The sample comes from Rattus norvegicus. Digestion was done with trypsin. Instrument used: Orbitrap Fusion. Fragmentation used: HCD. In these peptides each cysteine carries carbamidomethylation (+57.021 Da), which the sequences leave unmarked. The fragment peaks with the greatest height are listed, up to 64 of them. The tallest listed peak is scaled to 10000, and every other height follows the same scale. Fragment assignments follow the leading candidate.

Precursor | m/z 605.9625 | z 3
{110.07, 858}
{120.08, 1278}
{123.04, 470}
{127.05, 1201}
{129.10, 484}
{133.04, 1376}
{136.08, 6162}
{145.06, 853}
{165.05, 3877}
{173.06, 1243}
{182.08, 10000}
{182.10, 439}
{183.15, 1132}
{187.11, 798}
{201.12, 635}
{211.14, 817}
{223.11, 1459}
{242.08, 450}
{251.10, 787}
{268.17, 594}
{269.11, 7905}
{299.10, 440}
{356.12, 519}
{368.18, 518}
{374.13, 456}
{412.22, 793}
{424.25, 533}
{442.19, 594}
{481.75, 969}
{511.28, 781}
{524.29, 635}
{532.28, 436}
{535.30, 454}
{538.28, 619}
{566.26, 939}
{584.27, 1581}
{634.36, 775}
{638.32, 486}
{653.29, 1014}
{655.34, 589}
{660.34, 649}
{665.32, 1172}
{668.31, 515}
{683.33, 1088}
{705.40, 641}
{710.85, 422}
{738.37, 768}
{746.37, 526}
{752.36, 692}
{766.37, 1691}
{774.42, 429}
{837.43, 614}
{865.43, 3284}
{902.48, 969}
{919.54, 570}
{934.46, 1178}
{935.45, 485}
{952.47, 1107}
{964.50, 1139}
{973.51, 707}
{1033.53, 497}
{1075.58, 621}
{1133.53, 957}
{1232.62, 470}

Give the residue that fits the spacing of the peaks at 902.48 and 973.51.
The residue mass of alanine (A) is 71.04, which matches the gap of 71.03.

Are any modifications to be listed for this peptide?
No.

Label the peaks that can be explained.
- y1 +Y, 182.08
- y2 +S, 269.11
- y3 +V, 368.18
- y5 +GI, 538.28
- y7 +AH, 746.37
- y9 +GV, 902.48
- y10 +A, 973.51
- y11 +C, 1133.53
- y12 +V, 1232.62
- b2 +GD, 173.06
- b5 +SGG, 374.13
- b7 +PL, 584.27
- b8 +V, 683.33
- b15(2+), 668.31
- y2-H2O, 251.10
- b3-H2O, 242.08
- b4-H2O, 299.10
- b5-H2O, 356.12
- b7-H2O, 566.26
- b8-H2O, 665.32
- a2, 145.06
- a8, 655.34
- int. PL-CO, 183.15
- int. VS, 187.11
- int. PL, 211.14
- int. GPL, 268.17
- H immonium, 110.07
- C(cam) immonium, 133.04
- Y immonium, 136.08

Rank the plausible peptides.
GDSGGPLVCAGVAHGIVSY
Confidence: 0.99

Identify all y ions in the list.
y1, y2, y3, y5, y7, y9, y10, y11 and y12.